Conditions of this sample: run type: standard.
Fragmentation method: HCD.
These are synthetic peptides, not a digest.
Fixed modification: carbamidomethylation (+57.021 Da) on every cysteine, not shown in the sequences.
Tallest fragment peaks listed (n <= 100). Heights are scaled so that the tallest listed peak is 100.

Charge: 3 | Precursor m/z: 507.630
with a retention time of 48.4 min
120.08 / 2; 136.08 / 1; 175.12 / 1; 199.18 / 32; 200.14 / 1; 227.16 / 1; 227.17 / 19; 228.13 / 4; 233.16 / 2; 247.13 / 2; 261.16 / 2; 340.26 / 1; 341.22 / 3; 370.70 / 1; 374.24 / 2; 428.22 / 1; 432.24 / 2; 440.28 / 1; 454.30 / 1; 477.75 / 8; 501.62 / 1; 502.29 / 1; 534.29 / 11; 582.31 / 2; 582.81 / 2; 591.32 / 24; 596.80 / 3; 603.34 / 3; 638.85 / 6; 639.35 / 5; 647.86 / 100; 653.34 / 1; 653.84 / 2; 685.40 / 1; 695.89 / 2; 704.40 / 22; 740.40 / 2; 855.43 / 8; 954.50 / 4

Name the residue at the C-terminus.
Arginine (R)

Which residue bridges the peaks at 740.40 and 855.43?
With a residue mass of 115.03, aspartate (D) matches the gap of 115.03.

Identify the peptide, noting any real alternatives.
1. LLLNLVDHTEVVR: 99%

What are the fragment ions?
[(175.12, "y1"), (199.18, "a2"), (200.14, "int LN-CO"), (227.17, "b2"), (228.13, "int LN"), (340.26, "b3"), (341.22, "int LLN"), (370.70, "y6^2"), (428.22, "y7^2"), (432.24, "y11^3"), (440.28, "int LNLV"), (454.30, "b4"), (477.75, "y8^2"), (501.62, "p-H2O^3"), (502.29, "y4"), (534.29, "y9^2"), (582.31, "y10-H2O^2"), (582.81, "y10-NH3^2"), (591.32, "y10^2"), (603.34, "y5"), (638.85, "y11-H2O^2"), (639.35, "y11-NH3^2"), (647.86, "y11^2"), (695.89, "y12-NH3^2"), (704.40, "y12^2"), (740.40, "y6"), (855.43, "y7"), (954.50, "y8")]